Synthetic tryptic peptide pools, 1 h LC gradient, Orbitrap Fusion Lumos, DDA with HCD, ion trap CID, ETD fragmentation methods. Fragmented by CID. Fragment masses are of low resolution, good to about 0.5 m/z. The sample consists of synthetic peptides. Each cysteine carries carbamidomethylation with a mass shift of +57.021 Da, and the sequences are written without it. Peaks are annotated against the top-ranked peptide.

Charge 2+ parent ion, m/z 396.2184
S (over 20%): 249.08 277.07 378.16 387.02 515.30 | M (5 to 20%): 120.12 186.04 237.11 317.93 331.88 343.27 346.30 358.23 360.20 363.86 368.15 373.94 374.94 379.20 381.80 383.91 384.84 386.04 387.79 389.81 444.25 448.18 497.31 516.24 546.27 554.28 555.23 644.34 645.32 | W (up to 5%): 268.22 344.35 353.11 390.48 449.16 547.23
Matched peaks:
mz,ion
343.27,y3 +PVK
444.25,y4 +T
515.30,y5 +A
644.34,y6 +E
277.07,b2 +FE
449.16,b4 +AT
546.27,b5 +P
645.32,b6 +V
497.31,y5-H2O
249.08,a2
387.02,precursor-H2O²⁺
516.24,y5 iso1
Best candidate: FEATPVK
Estimated confidence: 99%
PTMs: none | Chemical formula: C37H58N8O11 | Calculated monoisotopic mass: 790.4225 Da | Precursor error: -0.3 ppm | Intensity explained: 57% | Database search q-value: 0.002 | Observed mass: 790.422 Da | Order not fixed by the main ion series: none